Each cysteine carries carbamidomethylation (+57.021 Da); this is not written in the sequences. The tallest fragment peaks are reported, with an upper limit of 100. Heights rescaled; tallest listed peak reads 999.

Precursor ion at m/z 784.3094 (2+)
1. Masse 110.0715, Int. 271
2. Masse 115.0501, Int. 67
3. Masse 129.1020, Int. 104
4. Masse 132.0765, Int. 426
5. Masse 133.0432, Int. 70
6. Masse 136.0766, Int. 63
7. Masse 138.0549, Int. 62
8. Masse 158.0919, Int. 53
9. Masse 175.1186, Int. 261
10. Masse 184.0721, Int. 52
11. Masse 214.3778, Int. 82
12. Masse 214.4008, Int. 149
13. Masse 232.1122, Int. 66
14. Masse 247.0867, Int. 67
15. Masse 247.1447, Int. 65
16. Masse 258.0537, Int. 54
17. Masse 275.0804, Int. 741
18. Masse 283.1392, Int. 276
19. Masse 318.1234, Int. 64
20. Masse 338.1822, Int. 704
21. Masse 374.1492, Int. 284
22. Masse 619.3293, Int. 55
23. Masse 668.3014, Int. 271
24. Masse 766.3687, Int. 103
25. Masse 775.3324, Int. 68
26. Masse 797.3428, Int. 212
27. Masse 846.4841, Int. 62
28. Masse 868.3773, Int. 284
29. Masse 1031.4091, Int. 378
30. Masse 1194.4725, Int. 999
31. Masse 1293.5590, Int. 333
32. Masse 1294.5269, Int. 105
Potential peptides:
#1 NCVYM[+15.9949]SESQDYR	0.99
Formula: C63H94N18O25S2 | Calculated mass: 1566.6079 Da | Precursor error: -2.3 ppm | Bond coverage: 7 of 11 | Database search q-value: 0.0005 | From protein: C-type lectin domain-containing protein (DPMN_099188, A0A9D4LEG5) | Residues whose order the peaks leave open: N1-C2, M5-S6, S8-D10
Labelled peaks: y1 = 175.1186, y2 = 338.1822, y5 = 668.3014, y6 = 797.3428, y8 = 1031.4091, y9 = 1194.4725, b2 = 275.0804, b3 = 374.1492, y1-NH3 = 158.0919, b2-NH3 = 258.0537, a2 = 247.0867, imm C(cam) = 133.0432, imm Y = 136.0766

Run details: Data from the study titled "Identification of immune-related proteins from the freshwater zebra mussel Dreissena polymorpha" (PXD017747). The sample originates from Dreissena polymorpha. Proteolysis: trypsin. Data acquired on Q Exactive HF.